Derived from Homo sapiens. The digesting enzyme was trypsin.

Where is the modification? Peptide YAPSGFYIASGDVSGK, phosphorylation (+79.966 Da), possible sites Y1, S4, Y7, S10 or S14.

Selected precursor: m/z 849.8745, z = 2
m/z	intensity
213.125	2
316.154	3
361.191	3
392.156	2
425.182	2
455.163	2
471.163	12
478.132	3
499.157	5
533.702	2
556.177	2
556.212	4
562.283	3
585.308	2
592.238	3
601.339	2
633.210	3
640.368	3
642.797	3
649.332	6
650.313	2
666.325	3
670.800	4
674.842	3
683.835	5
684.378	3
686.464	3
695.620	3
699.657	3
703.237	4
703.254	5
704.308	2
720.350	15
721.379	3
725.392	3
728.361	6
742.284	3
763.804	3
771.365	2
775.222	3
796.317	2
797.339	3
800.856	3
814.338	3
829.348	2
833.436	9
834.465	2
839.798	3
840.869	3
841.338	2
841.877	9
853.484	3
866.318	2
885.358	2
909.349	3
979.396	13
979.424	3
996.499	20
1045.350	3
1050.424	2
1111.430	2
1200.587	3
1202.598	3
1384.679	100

The site is Y1, and the peptide is written Y[Phospho]APSGFYIASGDVSGK. Y1 accounts for y15²⁺ at 728.361 and y14 at 1384.679, which S4 cannot do. The signal assigned to y15²⁺ at 728.361, y10 at 996.499 and y14 at 1384.679 is compatible with Y1 and not with Y7. The evidence from y8 at 720.350, y10 at 996.499 and y14 at 1384.679 fits Y1 and not S10.

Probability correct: 99%
Labelled peaks: 562.283 [y6], 720.350 [y8], 833.436 [y9], 996.499 [y10], 1200.587 [y12], 1384.679 [y14], 728.361 [y15²⁺], 499.157 [b4], 556.177 [b5], 703.254 [b6], 866.318 [b7], 979.396 [b8], 1050.424 [b9], 683.835 [y14-H2O²⁺], 471.163 [a4], 840.869 [p-H2O²⁺]